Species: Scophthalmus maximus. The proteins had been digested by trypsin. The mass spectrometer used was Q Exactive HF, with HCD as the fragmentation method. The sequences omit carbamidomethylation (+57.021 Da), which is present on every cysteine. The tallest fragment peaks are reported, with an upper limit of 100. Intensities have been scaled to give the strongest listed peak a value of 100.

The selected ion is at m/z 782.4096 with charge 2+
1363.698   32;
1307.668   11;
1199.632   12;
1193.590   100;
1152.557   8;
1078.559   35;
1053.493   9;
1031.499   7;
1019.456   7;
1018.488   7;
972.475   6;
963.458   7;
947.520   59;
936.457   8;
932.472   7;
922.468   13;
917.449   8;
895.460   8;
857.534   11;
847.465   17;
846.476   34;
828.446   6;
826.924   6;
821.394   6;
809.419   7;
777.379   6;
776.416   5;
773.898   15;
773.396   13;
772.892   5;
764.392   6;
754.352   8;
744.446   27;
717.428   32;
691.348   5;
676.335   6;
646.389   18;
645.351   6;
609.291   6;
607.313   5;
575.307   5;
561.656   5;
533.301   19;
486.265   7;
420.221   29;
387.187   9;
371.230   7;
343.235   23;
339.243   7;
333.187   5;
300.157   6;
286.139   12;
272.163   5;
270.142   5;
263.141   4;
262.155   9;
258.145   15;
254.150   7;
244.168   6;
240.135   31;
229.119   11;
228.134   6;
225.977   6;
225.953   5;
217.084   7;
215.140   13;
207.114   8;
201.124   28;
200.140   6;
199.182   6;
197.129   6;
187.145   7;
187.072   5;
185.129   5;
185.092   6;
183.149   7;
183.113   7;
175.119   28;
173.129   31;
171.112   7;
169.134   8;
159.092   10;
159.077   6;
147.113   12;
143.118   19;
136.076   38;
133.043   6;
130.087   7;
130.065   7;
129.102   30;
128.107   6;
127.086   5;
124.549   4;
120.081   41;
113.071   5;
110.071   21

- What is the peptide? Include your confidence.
  #1 VTGIDMTEALISASR, secure

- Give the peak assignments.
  [(1193.590, "y11"), (947.520, "y9"), (1078.559, "y10"), (846.476, "y8"), (717.428, "y7"), (1363.698, "y13"), (240.135, "b3-H2O"), (173.129, "a2"), (420.221, "y4"), (175.119, "y1"), (201.124, "b2"), (343.235, "a4"), (533.301, "y5"), (143.118, "int GI-CO"), (646.389, "y6"), (258.145, "b3"), (773.898, "precursor-NH3^2+"), (773.396, "precursor-H2O^2+"), (286.139, "int GID"), (229.119, "int ID"), (262.155, "y2"), (387.187, "int TGID"), (171.112, "int GI"), (371.230, "b4"), (1031.499, "b10"), (183.113, "b2-H2O"), (254.150, "int TGI-H2O"), (159.077, "int TG"), (185.129, "int AL"), (333.187, "y3"), (272.163, "int TGI")]

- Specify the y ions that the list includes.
  y1, y2, y3, y4, y5, y6, y7, y8, y9, y10, y11 and y13.

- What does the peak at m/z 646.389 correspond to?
  For m/z 646.389, the assignment is y6: the last 6 residues (LISASR), charge 1+.

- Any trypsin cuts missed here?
  None were missed.

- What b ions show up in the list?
  b2, b3, b4 and b10.